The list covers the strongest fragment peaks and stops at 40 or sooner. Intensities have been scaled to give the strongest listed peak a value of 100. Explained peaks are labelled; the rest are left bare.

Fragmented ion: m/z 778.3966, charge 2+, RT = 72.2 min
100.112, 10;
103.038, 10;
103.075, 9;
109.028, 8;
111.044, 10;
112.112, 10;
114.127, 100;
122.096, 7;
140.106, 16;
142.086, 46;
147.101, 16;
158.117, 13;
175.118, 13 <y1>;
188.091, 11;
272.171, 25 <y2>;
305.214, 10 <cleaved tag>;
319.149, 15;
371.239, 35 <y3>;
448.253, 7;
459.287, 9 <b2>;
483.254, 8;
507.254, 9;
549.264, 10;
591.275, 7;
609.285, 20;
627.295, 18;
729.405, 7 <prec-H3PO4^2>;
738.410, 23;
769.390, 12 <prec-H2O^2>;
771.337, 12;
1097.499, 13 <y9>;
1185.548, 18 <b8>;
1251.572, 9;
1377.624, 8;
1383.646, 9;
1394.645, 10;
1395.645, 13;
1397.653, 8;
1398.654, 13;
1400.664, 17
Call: [TMTpro]-PGPGTLY[Phospho]DVPR
Est. probability: 65%
Precursor neutral mass: 1554.779 Da

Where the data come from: The sample under study is from Homo sapiens. Experimental condition: strain: SW1990; material: pancreatic cancer cells. Digestion protease: trypsin. Instrument: Orbitrap Exploris 480; fragmentation: HCD.